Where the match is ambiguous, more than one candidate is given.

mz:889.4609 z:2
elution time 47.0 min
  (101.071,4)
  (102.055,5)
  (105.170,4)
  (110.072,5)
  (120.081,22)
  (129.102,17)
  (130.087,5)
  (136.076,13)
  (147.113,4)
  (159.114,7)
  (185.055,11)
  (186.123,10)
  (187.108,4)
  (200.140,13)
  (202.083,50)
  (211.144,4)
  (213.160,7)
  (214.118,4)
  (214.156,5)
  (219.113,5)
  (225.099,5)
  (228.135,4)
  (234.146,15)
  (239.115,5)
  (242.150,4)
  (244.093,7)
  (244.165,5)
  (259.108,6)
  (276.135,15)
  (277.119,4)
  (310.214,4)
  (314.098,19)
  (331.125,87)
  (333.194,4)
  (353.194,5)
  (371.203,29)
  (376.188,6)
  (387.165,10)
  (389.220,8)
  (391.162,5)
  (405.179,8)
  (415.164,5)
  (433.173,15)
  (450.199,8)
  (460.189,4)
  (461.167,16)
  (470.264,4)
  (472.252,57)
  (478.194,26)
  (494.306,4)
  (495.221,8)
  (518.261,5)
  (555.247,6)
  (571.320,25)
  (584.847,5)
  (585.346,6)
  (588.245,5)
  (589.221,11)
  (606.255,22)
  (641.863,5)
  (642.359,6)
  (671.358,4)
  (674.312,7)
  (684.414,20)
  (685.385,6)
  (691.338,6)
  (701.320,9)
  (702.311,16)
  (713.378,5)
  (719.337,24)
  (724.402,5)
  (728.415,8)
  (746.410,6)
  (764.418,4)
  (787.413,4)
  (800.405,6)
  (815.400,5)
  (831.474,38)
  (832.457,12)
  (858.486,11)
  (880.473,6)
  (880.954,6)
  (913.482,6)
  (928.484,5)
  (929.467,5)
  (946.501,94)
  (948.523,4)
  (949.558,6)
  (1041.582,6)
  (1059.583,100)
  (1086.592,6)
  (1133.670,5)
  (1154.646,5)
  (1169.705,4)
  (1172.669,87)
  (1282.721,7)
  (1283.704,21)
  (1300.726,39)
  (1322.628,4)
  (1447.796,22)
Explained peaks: 1059.583 y9 | 946.501 y8 | 1172.669 y10 | 331.125 b3 | 472.252 y4 | 202.083 b2 | 1300.726 y11 | 831.474 y7 | 371.203 y3 | 478.194 b4 | 571.320 y5 | 719.337 b6 | 120.081 imm(F) | 1447.796 y12 | 606.255 b5 | 1283.704 y11-NH3 | 314.098 b3-NH3 | 129.102 y1-H2O | 461.167 b4-NH3 | 702.311 b6-NH3 | 276.135 int. FQ | 234.146 y2 | 589.221 b5-NH3 | 185.055 b2-NH3 | 387.165 int. EFQ-H2O | 701.320 b6-H2O | 405.179 int. EFQ | 450.199 a4 | 389.220 int. FQL | 1282.721 y11-H2O | 213.160 int. LV | 244.093 int. NE | 1041.582 y9-H2O | 259.108 int. EF-H2O | 376.188 int. IDF | 642.359 y11-NH3^2 | 880.954 parent-NH3^2 | 691.338 a6 | 588.245 b5-H2O | 815.400 b7-NH3 | 929.467 y8-NH3 | 353.194 y3-H2O | 110.072 imm(H) | 391.162 int. NEF | 214.156 int. QL-CO | 724.402 y12^2 | 239.115 int. TH | 928.484 y8-H2O | 641.863 y11-H2O^2 | 102.055 imm(E) | 518.261 int. EFQL | 225.099 int. HS | 130.087 y1-NH3 | 147.113 y1 | 242.150 int. QL | 277.119 int. EF | 101.071 imm(Q) | 470.264 int. QLID
Peptide: SNEFQLIDFLVTHSK, firm
Calculated mass: 1776.9046 Da
Intensity explained: 80%
Bonds covered: 12 of 14
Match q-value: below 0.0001
Protein: Uncharacterized protein (Celly_0607, F0RAP9)
Organism: Cellulophaga lytica
Observed mass: 1776.907 Da
Residues whose order the peaks leave open: S1-N2, F9-L10

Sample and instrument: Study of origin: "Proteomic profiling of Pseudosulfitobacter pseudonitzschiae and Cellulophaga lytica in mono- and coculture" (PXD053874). Organisms in this study: Cellulophaga lytica and Pseudosulfitobacter pseudonitzschiae. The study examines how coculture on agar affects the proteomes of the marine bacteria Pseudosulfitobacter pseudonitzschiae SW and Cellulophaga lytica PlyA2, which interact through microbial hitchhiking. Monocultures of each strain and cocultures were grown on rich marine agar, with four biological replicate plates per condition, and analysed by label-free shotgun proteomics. Sample details: material: cells from agar colonies; medium: RMAR agar (1.2% agar). Proteolytic enzyme: trypsin. For these measurements the instrument was Orbitrap Exploris 480 and fragmentation was done by HCD.